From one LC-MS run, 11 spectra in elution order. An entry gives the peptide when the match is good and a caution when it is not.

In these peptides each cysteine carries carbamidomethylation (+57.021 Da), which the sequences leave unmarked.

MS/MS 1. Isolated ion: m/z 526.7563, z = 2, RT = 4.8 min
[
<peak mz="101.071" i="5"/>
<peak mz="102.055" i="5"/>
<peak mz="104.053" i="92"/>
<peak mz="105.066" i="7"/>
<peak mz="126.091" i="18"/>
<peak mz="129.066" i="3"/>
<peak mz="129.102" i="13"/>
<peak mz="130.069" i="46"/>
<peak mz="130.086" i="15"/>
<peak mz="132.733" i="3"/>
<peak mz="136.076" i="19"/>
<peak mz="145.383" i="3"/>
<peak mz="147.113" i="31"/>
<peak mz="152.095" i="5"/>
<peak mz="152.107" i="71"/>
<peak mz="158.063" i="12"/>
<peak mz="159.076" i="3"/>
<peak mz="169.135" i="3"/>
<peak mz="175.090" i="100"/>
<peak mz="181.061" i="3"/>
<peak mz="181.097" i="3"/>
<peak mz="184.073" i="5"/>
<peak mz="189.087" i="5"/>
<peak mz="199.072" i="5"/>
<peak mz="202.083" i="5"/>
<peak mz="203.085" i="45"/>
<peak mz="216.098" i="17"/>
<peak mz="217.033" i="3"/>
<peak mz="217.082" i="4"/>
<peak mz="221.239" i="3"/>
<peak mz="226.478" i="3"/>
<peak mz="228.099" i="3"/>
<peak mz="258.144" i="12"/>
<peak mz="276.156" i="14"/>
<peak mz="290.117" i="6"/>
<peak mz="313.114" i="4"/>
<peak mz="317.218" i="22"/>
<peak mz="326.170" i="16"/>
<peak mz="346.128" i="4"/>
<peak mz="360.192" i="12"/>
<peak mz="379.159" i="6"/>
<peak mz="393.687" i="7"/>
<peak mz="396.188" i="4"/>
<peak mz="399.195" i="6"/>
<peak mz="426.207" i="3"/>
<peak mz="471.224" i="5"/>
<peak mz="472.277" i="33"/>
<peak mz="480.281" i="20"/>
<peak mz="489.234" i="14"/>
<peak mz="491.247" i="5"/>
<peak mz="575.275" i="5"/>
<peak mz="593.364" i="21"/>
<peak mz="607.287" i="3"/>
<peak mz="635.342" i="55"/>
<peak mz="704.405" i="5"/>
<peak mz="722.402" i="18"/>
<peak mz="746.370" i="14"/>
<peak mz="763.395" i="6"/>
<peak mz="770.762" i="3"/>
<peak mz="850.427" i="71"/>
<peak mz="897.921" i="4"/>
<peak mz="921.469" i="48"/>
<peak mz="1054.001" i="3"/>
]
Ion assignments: y1+ at 147.113, y7+ at 850.427, y8+ at 921.469, b2+ at 203.085, y1-H2O+ at 129.102, y1-NH3+ at 130.086, a2+ at 175.090, imm(M) at 104.053
Interpretation: MAVDDFNLK
Reliability: very low
Competing matches: none

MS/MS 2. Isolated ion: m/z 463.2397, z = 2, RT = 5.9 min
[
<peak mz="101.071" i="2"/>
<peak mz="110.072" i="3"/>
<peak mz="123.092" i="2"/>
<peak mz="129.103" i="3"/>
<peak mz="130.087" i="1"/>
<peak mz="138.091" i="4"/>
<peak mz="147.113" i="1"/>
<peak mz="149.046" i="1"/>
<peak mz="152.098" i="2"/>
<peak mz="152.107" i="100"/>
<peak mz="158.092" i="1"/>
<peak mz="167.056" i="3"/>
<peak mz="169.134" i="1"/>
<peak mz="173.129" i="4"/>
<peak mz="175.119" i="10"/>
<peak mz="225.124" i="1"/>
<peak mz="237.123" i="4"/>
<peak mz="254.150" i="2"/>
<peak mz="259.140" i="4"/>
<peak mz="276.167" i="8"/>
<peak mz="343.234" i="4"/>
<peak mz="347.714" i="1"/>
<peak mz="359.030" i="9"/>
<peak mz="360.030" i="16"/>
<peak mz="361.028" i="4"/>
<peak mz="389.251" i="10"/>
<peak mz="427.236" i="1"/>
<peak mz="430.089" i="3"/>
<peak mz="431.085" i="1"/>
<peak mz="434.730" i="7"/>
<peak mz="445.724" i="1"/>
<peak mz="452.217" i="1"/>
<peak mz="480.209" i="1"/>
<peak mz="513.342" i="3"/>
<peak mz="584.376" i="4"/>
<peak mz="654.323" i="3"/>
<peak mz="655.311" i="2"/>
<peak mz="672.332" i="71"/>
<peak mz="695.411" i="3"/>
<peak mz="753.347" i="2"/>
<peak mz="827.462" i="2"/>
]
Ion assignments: none made
Interpretation: unknown

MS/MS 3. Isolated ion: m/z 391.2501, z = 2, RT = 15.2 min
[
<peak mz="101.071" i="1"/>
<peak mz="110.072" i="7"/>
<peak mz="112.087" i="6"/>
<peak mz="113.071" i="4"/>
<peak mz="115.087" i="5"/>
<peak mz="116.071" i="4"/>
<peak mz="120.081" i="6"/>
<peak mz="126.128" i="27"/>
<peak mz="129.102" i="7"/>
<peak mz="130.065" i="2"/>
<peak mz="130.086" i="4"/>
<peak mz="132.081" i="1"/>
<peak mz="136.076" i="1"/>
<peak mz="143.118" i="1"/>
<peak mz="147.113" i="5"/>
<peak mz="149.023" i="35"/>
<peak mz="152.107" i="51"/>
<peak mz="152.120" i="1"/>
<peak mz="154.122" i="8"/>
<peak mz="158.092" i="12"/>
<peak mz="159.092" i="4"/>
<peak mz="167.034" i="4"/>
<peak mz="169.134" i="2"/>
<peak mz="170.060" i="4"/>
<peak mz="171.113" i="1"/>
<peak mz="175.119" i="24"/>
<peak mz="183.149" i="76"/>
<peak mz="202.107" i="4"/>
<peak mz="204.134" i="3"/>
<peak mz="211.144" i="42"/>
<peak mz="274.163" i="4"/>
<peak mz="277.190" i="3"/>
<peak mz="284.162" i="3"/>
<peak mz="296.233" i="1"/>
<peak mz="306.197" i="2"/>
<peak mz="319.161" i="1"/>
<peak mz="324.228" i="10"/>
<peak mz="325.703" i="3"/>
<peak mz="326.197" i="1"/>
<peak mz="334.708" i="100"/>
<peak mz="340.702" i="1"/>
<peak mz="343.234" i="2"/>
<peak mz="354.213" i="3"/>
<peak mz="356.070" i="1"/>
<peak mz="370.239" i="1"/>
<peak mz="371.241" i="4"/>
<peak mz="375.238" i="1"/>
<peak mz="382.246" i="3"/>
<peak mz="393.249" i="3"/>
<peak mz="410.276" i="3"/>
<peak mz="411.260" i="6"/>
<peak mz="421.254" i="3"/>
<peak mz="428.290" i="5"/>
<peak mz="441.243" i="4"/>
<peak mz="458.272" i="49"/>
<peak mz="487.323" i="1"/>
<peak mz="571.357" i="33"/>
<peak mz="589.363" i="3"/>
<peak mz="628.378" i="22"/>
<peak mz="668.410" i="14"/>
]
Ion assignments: none made
Interpretation: no confident match

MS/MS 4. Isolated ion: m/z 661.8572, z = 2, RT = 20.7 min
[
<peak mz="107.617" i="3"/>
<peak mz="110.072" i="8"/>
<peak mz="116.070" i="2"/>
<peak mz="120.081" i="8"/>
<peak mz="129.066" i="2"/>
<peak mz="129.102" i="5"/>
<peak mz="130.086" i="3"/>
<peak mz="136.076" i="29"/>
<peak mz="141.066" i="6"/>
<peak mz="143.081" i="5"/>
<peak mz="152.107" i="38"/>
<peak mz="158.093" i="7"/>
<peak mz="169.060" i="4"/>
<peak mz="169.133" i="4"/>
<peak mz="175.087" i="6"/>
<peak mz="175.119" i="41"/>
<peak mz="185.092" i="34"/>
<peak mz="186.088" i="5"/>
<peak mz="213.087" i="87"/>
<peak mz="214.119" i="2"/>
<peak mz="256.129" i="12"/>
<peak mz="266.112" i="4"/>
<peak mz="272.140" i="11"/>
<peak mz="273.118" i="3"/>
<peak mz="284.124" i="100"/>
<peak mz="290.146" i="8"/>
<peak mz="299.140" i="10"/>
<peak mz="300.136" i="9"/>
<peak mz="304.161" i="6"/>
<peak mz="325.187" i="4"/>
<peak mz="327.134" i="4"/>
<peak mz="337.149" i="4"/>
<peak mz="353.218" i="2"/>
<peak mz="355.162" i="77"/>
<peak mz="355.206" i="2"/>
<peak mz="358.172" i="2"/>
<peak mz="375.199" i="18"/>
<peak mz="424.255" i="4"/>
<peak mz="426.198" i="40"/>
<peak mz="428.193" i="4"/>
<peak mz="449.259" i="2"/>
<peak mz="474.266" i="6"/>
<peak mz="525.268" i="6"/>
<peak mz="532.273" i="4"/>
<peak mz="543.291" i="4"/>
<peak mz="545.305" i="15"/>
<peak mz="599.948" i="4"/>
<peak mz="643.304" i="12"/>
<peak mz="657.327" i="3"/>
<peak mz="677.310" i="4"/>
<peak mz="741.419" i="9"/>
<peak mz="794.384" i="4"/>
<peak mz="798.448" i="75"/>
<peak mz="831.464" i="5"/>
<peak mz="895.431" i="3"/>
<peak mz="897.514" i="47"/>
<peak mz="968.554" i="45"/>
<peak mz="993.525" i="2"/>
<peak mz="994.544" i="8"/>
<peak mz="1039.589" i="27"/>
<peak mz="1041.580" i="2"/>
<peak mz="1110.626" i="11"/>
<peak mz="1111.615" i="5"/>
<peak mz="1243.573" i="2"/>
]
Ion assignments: none made
Interpretation: no reliable match

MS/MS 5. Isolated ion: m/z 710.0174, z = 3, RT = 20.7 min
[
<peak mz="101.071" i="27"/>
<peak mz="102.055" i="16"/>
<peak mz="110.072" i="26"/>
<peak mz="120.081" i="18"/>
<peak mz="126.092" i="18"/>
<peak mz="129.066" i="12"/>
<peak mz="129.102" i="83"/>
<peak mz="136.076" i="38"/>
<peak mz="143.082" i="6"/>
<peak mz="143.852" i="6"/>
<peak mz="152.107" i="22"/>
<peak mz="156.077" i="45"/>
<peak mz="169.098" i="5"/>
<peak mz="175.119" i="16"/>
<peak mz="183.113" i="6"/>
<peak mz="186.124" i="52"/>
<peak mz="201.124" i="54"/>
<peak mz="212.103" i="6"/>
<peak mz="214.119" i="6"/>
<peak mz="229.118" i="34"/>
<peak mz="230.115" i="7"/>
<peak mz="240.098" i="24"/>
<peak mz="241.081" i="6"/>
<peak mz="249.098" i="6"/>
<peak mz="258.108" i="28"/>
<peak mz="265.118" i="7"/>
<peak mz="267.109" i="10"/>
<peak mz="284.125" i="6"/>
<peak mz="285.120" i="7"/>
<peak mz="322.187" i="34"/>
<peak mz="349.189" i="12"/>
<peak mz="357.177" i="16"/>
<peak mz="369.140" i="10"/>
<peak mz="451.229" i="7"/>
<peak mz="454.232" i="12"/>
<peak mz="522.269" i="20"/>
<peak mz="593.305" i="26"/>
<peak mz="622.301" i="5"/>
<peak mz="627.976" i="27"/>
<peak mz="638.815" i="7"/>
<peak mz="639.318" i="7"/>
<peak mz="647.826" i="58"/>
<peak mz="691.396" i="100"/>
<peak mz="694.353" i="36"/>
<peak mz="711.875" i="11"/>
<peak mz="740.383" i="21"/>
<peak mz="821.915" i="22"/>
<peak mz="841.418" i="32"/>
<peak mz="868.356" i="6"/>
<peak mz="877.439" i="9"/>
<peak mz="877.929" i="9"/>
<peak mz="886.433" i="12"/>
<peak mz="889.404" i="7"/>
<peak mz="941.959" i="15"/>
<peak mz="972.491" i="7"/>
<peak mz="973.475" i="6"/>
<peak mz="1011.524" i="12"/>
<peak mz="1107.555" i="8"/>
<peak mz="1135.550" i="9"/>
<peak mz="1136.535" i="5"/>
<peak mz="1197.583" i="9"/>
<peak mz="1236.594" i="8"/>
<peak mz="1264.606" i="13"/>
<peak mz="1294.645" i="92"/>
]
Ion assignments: none made
Interpretation: no reliable match

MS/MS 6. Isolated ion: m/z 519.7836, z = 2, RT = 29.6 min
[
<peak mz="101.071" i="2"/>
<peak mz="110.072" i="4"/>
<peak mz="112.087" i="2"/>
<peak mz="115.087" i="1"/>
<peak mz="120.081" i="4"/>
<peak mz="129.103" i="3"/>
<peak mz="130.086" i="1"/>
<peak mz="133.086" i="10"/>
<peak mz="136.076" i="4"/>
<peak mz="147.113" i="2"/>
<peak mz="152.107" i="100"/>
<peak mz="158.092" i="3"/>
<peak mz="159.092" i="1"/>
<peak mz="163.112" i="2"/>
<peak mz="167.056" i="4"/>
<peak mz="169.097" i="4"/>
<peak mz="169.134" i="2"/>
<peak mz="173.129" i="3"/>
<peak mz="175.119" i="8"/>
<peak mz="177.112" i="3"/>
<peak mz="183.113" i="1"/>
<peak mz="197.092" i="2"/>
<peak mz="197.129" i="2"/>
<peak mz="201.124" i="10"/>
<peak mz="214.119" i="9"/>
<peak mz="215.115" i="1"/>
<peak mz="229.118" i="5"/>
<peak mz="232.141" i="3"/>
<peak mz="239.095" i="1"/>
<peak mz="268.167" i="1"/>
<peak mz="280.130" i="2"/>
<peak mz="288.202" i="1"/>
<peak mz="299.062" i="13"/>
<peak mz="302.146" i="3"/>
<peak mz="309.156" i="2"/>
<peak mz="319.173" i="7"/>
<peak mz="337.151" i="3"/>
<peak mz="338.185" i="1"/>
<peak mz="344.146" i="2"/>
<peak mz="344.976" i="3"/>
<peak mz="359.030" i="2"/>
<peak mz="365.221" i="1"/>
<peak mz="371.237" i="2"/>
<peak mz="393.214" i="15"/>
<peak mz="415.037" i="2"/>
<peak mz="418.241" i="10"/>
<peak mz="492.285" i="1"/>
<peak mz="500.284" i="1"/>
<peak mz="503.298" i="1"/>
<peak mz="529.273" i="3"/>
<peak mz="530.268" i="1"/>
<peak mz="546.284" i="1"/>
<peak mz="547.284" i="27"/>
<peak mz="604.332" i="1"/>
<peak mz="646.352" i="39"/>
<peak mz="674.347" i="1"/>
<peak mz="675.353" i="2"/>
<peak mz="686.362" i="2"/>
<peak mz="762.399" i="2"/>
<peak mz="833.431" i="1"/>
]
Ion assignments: none made
Interpretation: no peptide assigned

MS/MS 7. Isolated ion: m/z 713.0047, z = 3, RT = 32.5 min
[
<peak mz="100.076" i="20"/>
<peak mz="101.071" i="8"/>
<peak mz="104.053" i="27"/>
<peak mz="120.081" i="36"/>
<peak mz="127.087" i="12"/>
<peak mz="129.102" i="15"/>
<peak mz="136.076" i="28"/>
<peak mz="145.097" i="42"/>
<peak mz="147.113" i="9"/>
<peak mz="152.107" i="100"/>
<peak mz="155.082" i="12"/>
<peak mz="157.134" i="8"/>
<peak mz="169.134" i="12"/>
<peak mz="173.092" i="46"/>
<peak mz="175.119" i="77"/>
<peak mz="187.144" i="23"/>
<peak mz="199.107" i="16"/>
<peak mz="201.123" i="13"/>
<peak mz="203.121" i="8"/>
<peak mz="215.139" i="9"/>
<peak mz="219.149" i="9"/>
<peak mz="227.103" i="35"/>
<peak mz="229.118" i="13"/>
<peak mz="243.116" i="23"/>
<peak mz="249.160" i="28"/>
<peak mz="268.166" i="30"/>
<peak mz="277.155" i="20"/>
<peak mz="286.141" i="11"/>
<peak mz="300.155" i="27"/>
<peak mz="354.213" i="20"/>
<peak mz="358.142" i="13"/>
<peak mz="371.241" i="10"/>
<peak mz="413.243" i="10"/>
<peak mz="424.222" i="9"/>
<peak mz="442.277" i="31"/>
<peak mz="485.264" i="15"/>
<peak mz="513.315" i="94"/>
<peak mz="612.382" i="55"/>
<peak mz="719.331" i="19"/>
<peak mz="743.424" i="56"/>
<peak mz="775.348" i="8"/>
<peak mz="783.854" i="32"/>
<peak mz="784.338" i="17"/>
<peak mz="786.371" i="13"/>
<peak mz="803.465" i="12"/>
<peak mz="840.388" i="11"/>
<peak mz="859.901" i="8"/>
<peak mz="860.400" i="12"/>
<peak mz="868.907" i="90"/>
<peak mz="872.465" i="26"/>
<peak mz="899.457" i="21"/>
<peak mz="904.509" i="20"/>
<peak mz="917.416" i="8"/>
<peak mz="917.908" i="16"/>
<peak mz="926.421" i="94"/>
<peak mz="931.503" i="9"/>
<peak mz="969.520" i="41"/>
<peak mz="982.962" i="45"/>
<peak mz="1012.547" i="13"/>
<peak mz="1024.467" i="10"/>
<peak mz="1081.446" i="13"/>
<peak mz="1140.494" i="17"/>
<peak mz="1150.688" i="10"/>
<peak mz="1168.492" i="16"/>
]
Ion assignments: none made
Interpretation: not identified

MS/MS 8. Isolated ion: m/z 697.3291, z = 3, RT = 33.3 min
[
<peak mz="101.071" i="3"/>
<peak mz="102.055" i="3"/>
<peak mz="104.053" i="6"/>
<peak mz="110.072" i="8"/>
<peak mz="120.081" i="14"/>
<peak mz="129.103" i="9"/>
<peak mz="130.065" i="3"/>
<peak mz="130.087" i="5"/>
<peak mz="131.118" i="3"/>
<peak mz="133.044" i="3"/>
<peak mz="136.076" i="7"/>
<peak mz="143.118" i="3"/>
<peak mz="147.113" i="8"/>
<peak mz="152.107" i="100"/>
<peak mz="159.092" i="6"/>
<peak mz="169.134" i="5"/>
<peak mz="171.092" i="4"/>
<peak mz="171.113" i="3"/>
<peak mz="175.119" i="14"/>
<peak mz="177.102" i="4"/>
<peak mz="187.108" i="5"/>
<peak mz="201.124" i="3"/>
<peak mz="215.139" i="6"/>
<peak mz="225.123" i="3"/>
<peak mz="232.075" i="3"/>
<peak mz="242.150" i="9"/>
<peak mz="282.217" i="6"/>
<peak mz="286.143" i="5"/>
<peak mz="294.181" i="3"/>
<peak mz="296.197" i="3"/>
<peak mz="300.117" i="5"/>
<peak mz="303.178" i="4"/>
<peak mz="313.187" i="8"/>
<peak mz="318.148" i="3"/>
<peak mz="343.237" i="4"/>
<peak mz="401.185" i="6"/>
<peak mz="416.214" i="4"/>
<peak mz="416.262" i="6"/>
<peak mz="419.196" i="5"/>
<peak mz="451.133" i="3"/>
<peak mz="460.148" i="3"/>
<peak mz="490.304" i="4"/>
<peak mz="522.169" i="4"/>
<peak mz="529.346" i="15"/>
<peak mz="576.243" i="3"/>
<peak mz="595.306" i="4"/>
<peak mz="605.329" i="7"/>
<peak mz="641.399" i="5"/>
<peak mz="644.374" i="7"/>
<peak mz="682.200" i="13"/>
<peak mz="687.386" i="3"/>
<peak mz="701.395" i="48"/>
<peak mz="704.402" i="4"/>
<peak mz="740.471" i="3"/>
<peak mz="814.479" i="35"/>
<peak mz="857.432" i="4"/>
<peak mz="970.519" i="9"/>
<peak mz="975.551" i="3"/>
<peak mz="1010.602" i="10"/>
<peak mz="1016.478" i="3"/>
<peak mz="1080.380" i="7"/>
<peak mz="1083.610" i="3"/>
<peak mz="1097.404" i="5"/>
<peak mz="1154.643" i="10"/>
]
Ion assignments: none made
Interpretation: unidentified

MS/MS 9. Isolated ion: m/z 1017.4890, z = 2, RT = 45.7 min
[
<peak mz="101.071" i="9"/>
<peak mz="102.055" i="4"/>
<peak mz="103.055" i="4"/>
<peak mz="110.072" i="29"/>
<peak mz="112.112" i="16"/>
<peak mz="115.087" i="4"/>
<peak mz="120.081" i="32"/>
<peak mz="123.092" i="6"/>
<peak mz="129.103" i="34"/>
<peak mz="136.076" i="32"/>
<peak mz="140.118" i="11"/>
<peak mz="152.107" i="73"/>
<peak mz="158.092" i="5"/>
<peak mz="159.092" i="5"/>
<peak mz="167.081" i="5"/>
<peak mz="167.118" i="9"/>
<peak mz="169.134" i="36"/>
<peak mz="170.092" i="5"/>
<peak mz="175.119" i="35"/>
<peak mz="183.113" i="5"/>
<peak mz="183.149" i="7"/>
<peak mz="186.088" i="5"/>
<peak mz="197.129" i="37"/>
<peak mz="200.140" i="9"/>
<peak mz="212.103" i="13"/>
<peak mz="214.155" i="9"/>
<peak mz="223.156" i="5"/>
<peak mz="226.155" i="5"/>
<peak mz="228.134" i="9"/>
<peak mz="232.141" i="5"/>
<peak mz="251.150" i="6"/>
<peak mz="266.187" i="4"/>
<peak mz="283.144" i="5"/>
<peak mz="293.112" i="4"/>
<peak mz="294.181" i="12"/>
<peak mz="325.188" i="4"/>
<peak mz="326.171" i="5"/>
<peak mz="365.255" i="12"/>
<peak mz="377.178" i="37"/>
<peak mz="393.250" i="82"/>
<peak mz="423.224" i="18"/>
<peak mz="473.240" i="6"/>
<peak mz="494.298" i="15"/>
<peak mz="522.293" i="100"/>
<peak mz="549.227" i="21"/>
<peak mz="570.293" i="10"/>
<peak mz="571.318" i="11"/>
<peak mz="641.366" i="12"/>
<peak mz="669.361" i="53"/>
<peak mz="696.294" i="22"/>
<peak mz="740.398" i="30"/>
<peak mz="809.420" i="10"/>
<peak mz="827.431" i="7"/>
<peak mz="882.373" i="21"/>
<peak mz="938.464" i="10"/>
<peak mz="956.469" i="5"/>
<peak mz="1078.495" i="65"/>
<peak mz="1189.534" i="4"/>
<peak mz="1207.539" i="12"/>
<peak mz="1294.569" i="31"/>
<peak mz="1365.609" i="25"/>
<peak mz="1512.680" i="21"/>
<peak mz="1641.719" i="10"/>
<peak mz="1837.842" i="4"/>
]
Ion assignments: none made
Interpretation: unidentified

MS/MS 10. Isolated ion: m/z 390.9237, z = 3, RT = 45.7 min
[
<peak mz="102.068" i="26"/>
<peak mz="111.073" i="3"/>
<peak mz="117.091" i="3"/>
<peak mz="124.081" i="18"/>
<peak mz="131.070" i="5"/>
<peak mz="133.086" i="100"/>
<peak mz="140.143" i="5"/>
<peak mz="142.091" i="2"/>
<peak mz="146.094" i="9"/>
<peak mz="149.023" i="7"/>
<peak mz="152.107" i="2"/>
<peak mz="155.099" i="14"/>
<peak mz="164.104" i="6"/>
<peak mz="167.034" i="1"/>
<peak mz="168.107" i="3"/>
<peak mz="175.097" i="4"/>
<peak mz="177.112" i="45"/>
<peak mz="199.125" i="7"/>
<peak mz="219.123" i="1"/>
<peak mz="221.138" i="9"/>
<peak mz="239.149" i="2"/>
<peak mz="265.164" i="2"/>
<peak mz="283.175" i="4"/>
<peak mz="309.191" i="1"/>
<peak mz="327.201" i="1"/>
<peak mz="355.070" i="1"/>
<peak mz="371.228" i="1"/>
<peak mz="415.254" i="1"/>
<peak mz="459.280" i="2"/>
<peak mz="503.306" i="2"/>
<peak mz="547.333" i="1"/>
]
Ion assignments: none made
Interpretation: no reliable match

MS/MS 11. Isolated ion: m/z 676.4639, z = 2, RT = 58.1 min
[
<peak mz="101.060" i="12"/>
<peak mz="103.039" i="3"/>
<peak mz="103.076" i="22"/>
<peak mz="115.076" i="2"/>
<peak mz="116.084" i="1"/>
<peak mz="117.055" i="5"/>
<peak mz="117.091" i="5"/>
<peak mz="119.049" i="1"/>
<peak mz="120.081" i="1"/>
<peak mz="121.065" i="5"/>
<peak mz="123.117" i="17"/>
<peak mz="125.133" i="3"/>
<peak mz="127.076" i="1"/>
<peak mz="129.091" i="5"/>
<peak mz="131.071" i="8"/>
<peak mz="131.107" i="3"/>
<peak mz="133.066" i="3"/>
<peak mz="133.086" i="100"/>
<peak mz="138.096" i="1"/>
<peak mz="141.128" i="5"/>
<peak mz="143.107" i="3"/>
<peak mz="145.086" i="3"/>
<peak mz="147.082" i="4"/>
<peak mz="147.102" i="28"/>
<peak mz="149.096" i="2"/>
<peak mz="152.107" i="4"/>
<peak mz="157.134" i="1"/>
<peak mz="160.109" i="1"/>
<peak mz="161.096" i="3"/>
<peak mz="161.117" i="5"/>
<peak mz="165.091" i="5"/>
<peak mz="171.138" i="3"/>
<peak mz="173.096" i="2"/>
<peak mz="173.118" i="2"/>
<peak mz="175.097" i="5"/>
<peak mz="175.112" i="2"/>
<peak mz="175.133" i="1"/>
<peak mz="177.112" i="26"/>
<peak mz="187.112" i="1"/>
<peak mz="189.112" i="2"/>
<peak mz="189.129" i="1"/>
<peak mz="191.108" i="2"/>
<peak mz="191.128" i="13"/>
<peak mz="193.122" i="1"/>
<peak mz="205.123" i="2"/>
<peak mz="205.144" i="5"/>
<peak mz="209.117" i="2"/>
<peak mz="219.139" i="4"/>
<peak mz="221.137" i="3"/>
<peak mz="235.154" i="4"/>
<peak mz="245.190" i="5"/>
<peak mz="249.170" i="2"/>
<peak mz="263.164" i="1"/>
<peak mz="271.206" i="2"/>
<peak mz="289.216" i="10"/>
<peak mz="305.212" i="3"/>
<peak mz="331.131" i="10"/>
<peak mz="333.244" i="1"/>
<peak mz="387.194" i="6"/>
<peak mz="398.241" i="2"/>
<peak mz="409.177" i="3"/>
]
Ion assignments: none made
Interpretation: no confident match

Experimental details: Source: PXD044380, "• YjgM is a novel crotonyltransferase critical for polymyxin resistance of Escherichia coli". The sample analysed here came from Escherichia coli. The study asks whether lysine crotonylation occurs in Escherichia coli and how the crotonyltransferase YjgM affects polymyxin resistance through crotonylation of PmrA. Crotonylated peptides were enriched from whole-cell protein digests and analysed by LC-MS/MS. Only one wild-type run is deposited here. The proteins had been digested by trypsin. The fragmentation method was HCD, and the measurements were made on Q Exactive.